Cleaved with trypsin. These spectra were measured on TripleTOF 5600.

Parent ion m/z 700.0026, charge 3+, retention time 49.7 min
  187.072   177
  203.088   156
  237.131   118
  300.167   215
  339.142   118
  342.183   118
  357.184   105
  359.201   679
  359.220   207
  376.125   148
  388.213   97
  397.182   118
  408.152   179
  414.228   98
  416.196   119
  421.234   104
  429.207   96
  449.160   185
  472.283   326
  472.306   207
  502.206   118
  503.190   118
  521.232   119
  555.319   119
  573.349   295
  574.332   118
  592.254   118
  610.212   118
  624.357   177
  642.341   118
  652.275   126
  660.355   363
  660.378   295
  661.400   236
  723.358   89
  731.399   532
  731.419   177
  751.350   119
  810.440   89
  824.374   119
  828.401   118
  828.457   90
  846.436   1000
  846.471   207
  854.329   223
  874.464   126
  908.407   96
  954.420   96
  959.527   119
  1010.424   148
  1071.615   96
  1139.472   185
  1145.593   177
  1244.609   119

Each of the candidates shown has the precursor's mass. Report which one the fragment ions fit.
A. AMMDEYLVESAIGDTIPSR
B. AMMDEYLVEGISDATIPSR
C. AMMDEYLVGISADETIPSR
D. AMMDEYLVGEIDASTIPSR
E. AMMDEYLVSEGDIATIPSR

D, namely AMMDEYLVGEIDASTIPSR.

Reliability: 0.99
Fragment annotation:
m/z 846.436: y8
m/z 359.201: y3
m/z 731.399: y7
m/z 472.283: y4
m/z 573.349: y5
m/z 660.378: y6
m/z 854.329: b7
m/z 449.160: b4
m/z 1139.472: b10
m/z 187.072: internal GE
m/z 1145.593: y11
m/z 203.088: b2
m/z 1010.424: b9
m/z 521.232: internal DEYL
m/z 1244.609: y12
m/z 555.319: y5-H2O
m/z 959.527: y9
m/z 342.183: y3-NH3
m/z 642.341: y6-H2O
m/z 828.401: y8-H2O